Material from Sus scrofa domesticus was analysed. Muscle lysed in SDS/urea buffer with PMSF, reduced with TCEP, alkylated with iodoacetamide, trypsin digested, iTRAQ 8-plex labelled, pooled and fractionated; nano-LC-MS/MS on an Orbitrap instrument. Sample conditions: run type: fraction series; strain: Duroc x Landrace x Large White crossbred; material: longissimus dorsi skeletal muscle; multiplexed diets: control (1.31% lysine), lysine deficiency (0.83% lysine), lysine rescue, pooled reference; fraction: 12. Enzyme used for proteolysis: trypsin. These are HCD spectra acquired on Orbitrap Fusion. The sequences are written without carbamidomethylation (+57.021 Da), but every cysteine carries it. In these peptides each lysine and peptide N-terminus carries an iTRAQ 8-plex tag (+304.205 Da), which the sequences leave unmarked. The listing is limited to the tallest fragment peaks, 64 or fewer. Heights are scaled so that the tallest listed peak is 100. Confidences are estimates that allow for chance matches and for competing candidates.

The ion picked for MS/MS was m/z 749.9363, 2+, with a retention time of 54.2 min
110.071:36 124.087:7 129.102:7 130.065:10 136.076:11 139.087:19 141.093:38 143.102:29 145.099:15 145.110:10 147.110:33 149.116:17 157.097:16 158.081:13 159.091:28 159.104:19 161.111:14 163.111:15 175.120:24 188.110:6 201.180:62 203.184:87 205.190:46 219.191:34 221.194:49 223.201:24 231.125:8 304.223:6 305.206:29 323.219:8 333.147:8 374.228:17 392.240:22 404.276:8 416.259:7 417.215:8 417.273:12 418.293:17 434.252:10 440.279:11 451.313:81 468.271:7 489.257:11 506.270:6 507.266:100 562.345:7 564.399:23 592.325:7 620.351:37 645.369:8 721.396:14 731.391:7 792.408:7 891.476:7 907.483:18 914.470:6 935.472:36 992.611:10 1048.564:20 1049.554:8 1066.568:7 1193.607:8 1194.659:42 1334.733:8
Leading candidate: SDLEWLK (60%)
Neutral mass: 1497.858 Da
Fragment matches: {"y1": 451.313, "y2": 564.399, "y5": 992.611, "b1": 392.240, "b2": 507.266, "b3": 620.351, "b5": 935.472, "b6": 1048.564, "b2-H2O": 489.257, "b4-H2O": 731.391, "a5": 907.483, "imm(W)": 159.091}